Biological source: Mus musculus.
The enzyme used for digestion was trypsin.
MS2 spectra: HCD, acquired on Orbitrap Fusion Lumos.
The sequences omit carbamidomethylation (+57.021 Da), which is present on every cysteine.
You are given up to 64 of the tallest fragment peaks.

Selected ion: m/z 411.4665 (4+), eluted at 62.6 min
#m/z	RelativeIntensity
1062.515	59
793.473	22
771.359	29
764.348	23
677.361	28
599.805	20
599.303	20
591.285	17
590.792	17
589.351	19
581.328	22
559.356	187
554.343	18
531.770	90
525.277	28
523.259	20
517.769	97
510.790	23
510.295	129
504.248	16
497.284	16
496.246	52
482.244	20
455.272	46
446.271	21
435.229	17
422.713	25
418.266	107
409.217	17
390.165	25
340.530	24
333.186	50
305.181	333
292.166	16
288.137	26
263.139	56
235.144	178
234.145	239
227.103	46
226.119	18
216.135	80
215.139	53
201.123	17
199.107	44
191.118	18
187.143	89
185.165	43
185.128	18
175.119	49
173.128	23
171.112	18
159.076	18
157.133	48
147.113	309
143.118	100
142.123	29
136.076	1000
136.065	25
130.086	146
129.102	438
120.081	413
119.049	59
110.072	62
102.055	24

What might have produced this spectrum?
#1 YKDKPPDFAYLASK - secure

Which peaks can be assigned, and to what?
120.081 imm(F) | 129.102 y1-H2O | 130.086 y1-NH3 | 136.076 imm(Y) | 147.113 y1 | 157.133 LA-CO internal | 159.076 AS internal | 185.128 LA internal | 201.123 y4-NH3^2 | 216.135 y2-H2O | 234.145 y2 | 292.166 b2 | 305.181 y3 | 390.165 b3-NH3 | 418.266 y4 | 422.713 b7^2 | 496.246 b8^2 | 531.770 b9^2 | 581.328 y5 | 1062.515 b9